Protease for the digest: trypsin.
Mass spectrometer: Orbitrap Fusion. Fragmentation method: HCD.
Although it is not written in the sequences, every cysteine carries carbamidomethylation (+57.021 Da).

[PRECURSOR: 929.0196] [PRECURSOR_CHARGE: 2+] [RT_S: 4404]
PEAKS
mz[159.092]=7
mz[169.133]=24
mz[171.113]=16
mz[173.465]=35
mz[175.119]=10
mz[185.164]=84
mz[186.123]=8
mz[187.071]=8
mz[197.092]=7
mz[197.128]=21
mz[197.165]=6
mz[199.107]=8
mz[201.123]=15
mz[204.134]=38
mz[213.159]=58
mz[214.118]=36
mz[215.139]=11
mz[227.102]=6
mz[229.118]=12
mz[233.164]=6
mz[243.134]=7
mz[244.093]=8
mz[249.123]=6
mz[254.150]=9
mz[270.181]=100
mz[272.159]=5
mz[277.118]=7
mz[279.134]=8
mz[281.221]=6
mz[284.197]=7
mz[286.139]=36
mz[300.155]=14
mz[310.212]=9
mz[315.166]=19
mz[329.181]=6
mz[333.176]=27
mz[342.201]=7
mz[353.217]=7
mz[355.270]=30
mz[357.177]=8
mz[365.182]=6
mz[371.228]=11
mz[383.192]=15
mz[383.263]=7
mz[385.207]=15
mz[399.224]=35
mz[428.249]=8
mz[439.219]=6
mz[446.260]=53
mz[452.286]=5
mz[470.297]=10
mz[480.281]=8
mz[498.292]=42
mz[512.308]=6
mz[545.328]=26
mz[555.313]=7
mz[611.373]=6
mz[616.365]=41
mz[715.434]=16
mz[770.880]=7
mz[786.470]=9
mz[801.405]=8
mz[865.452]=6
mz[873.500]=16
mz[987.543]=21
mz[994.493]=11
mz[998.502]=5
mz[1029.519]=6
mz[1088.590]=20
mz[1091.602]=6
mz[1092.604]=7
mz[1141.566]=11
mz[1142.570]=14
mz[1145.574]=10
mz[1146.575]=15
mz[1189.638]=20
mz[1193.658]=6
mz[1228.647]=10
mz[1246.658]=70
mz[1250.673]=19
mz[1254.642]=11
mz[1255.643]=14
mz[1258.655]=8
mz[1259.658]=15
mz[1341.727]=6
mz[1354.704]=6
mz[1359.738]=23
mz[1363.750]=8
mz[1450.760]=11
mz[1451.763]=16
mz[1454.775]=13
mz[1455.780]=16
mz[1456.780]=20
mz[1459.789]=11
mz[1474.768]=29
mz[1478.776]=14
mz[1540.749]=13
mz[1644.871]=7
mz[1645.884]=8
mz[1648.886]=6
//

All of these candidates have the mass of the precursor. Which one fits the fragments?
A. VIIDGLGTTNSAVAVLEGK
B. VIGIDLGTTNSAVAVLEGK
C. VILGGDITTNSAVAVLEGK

(B)
b and y ions that find a matching peak: 17 for A, 20 for B and 16 for C.

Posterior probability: 0.99
Annotation: 270.181 [b3]; 185.164 [a2]; 1246.658 [y13]; 213.159 [b2]; 446.260 [y4]; 498.292 [b5]; 616.365 [y6]; 204.134 [y2]; 286.139 [GID internal]; 399.224 [IGID internal]; 355.270 [a4]; 1474.768 [y15]; 333.176 [y3]; 545.328 [y5]; 1359.738 [y14]; 987.543 [y10]; 1088.590 [y11]; 1189.638 [y12]; 315.166 [y3-H2O]; 715.434 [y7]; 171.113 [IG internal]; 873.500 [y9]; 201.123 [ID-CO internal]; 300.155 [LEG internal]; 229.118 [ID internal]; 215.139 [LE-CO internal]; 1228.647 [y13-H2O]; 470.297 [a5]; 786.470 [y8]; 254.150 [LGT-H2O internal]; 1645.884 [y17 M+1]; 186.123 [y2-H2O]; 480.281 [b5-H2O]; 428.249 [y4-H2O]; 187.071 [EG internal]; 284.197 [IGI internal]; 342.201 [IDL internal]; 243.134 [LE internal]; 1644.871 [y17]; 383.263 [b4]; 1341.727 [y14-H2O]; 329.181 [SAVA internal]; 611.373 [b6]; 272.159 [LGT internal]